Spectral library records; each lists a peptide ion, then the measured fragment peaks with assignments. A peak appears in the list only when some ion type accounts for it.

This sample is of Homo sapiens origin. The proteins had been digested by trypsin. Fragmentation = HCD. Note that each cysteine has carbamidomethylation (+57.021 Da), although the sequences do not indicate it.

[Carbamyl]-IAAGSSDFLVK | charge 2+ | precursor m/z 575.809
mass=115.087, height=19.2 (internal AA-CO); mass=120.081, height=25.4 (imm. F); mass=129.102, height=100.0 (a1); mass=130.086, height=3.9 (y1-NH3); mass=143.081, height=14.5 (internal AA)
mass=147.113, height=15.9 (y1); mass=157.097, height=84.9 (b1); mass=228.134, height=88.7 (b2); mass=246.181, height=6.0 (y2); mass=299.171, height=17.6 (b3)
mass=356.193, height=23.8 (b4); mass=359.265, height=4.4 (y3); mass=453.239, height=5.4 (y9-H2O^2+); mass=506.333, height=6.8 (y4); mass=708.392, height=7.9 (y6)
mass=795.418, height=6.9 (y7); mass=852.445, height=59.2 (y8); mass=923.479, height=41.1 (y9); mass=994.520, height=45.2 (y10)
Assignment confidence: 0.99

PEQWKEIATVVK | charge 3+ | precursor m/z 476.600
mass=129.103, height=100.0 (y1-H2O); mass=130.087, height=42.2 (y1-NH3); mass=147.113, height=64.4 (y1); mass=159.092, height=11.7 (imm. W); mass=173.129, height=10.7 (y3^2+)
mass=185.130, height=8.2 (internal IA); mass=199.109, height=30.4 (a2); mass=215.141, height=5.3 (y4-NH3^2+); mass=227.104, height=26.9 (b2); mass=228.171, height=4.6 (y2-H2O)
mass=246.183, height=41.6 (y2); mass=254.151, height=10.9 (internal ATV-H2O); mass=258.110, height=5.0 (internal EQ); mass=272.163, height=8.9 (internal ATV); mass=345.251, height=9.1 (y3)
mass=355.163, height=53.5 (b3); mass=371.233, height=7.9 (y7-H2O^2+); mass=390.691, height=16.9 (b6-H2O^2+); mass=399.695, height=22.3 (b6^2+); mass=446.300, height=19.4 (y4)
mass=470.601, height=9.2 (precursor-H2O^3+); mass=513.247, height=12.4 (a4); mass=517.338, height=44.9 (y5); mass=533.271, height=7.6 (b9-H2O^2+); mass=541.240, height=17.0 (b4)
mass=592.344, height=13.7 (y10-H2O^2+); mass=592.847, height=17.9 (y10-H2O^2+ 13C); mass=630.422, height=32.9 (y6); mass=656.870, height=18.7 (y11-H2O^2+); mass=665.878, height=18.5 (y11^2+)
mass=669.340, height=9.9 (b5); mass=759.466, height=36.7 (y7); mass=798.382, height=4.6 (b6); mass=887.563, height=9.7 (y8)
Assignment confidence: 0.90

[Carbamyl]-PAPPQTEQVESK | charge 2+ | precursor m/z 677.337
mass=102.054, height=1.8 (imm. E); mass=113.070, height=4.9 (a1); mass=129.101, height=2.6 (y1-H2O); mass=141.064, height=13.7 (b1); mass=147.111, height=2.5 (y1)
mass=184.108, height=2.3 (a2); mass=212.103, height=12.5 (b2); mass=228.134, height=2.4 (internal QV); mass=234.145, height=6.0 (y2); mass=523.262, height=5.3 (y9^2+)
mass=553.261, height=1.5 (internal PPQTE); mass=562.783, height=2.4 (y10-H2O^2+); mass=571.788, height=100.0 (y10^2+); mass=820.405, height=1.6 (y7); mass=1045.516, height=8.7 (y9)
mass=1142.568, height=12.9 (y10)
Assignment confidence: 0.98

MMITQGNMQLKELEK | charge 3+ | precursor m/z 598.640
mass=129.103, height=21.1 (y1-H2O); mass=130.087, height=13.3 (y1-NH3); mass=147.114, height=23.7 (y1); mass=187.145, height=10.9 (internal IT-CO); mass=197.130, height=9.3 (internal IT-H2O)
mass=215.140, height=22.6 (internal IT); mass=217.138, height=23.3 (internal MI-CO); mass=230.115, height=17.8 (internal TQ); mass=235.095, height=100.0 (a2); mass=245.134, height=7.3 (internal MI)
mass=258.146, height=14.8 (y2-H2O); mass=260.106, height=5.1 (internal MQ); mass=263.090, height=77.9 (b2); mass=276.157, height=15.0 (y2); mass=376.176, height=7.9 (b3)
mass=389.241, height=13.7 (y3); mass=500.279, height=8.7 (y4-H2O); mass=518.285, height=19.2 (y4); mass=595.319, height=32.0 (y10^2+); mass=646.385, height=20.7 (y5)
mass=650.344, height=16.0 (y11-H2O^2+); mass=650.839, height=42.5 (y11-NH3^2+); mass=659.348, height=24.6 (y11^2+); mass=701.363, height=10.2 (y12-NH3^2+); mass=709.872, height=85.4 (y12^2+)
mass=757.905, height=10.6 (y13-NH3^2+); mass=759.465, height=17.1 (y6); mass=766.415, height=52.4 (y13^2+); mass=831.935, height=18.9 (y14^2+); mass=870.499, height=8.8 (y7-NH3)
mass=887.531, height=10.2 (y7); mass=1018.564, height=13.0 (y8); mass=1132.616, height=8.9 (y9); mass=1172.606, height=8.1 (y10-NH3); mass=1189.632, height=40.8 (y10)
mass=1300.657, height=7.1 (y11-NH3)
Assignment confidence: 0.99

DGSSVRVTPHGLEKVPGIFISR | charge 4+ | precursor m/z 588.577
mass=110.072, height=5.7 (imm. H); mass=120.081, height=21.0 (imm. F); mass=127.087, height=4.7 (internal PG-CO); mass=143.117, height=4.2 (internal GL-CO); mass=155.082, height=28.8 (internal PG)
mass=158.092, height=4.4 (y1-NH3); mass=171.113, height=5.4 (internal GL); mass=175.119, height=55.1 (y1); mass=235.119, height=5.0 (internal PH); mass=245.125, height=4.7 (y2-NH3)
mass=262.152, height=18.3 (y2); mass=268.165, height=20.6 (internal PGI); mass=375.235, height=24.7 (y3); mass=395.234, height=55.4 (y7^2+); mass=415.233, height=6.0 (internal PGIF)
mass=505.272, height=8.8 (y4-NH3); mass=518.758, height=7.6 (b10^2+); mass=522.304, height=92.7 (y4); mass=547.276, height=22.2 (b11^2+); mass=635.383, height=22.2 (y5)
mass=668.339, height=19.2 (b13^2+); mass=692.407, height=72.4 (y6); mass=732.389, height=21.4 (b14^2+); mass=772.909, height=37.1 (b15-H2O^2+); mass=781.915, height=9.3 (b15^2+)
mass=789.465, height=100.0 (y7); mass=802.399, height=33.2 (b8); mass=888.524, height=7.8 (y8); mass=1016.644, height=6.4 (y9)
Assignment confidence: 0.99